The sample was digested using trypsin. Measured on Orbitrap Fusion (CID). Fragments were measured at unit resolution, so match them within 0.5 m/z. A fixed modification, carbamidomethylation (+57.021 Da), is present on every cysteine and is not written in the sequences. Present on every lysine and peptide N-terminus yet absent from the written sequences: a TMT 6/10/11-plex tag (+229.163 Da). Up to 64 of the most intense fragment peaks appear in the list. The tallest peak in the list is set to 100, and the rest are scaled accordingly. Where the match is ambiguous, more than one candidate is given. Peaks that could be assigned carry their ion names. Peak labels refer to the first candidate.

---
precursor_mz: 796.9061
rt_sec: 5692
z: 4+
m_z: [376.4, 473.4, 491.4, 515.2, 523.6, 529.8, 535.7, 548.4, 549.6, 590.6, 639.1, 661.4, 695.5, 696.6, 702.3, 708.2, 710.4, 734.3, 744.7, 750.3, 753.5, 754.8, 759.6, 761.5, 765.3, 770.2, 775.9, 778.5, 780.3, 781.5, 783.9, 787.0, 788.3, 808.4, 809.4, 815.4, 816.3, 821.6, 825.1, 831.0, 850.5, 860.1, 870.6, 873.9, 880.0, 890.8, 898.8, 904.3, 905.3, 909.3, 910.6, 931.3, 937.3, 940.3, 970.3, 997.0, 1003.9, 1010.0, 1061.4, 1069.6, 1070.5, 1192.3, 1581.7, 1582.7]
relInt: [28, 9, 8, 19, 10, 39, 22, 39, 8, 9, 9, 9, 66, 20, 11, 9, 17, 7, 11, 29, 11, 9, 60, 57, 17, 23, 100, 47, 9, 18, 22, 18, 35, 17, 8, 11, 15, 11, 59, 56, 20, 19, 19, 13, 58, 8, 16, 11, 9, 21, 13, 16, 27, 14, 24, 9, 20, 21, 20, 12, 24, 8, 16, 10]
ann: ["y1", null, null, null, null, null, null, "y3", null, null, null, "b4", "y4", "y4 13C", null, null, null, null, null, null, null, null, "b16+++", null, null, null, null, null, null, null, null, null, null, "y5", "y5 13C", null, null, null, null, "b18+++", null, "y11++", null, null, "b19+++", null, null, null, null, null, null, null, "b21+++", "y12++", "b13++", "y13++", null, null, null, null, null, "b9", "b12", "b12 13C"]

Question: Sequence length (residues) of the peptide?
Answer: 22 amino acid residues.

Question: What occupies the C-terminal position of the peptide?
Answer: K, lysine.

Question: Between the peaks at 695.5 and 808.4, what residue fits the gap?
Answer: A difference of 112.9 is observed; it matches leucine or isoleucine (L/I), residue mass 113.1.

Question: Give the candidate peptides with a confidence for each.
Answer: TCVADESAENCDKSLHTLFGDK, 99%

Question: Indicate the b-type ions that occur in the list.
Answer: b4, b9, b12, b13, b16, b18, b19 and b21.

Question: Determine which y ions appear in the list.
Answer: y1, y3, y4, y5, y11, y12 and y13.